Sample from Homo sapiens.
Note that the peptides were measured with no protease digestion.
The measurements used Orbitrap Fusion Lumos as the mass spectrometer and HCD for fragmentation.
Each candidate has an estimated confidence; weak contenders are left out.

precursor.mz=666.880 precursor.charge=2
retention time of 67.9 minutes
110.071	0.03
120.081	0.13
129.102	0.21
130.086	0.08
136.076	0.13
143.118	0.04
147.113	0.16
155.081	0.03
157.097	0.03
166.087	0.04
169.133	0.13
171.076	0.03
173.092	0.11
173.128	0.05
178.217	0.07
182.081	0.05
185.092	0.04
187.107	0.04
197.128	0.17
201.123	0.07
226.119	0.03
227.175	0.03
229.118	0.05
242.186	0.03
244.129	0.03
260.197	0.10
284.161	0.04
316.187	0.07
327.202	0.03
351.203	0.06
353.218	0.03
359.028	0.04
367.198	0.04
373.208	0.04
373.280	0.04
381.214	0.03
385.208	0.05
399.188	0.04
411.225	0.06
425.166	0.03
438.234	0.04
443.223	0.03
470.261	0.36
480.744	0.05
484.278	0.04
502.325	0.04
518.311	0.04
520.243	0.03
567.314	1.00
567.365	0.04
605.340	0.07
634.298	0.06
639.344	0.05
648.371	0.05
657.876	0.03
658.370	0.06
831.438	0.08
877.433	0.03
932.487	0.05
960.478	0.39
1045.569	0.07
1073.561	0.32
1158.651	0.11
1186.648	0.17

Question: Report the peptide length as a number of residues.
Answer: Residues: 11.

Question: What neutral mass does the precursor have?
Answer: 1331.745 Da [(m/z − 1.00728) × 2].

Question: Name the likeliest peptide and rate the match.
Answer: RTFISPEELIK (99%)

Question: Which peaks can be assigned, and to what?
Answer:
  120.081 immonium F
  129.102 y1-H2O
  130.086 y1-NH3
  147.113 y1
  242.186 y2-H2O
  260.197 y2
  316.187 y5^2
  373.280 y3
  480.744 b8^2
  502.325 y4
  518.311 b4
  605.340 b5
  657.876 prec-H2O^2
  658.370 prec-NH3^2
  831.438 b7
  932.487 a8
  960.478 b8
  1045.569 a9
  1073.561 b9
  1158.651 y10-H2O
  1186.648 b10

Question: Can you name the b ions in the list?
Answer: b4, b5, b7, b8, b9 and b10.

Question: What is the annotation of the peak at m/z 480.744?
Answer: What appears at m/z 480.744 is b8^2, namely the first 8 residues (RTFISPEE), charge 2+.

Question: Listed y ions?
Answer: y1, y2, y3, y4 and y5.

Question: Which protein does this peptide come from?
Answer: Rap guanine nucleotide exchange factor 1 (RAPGEF1, Q13905), residues 724 to 734.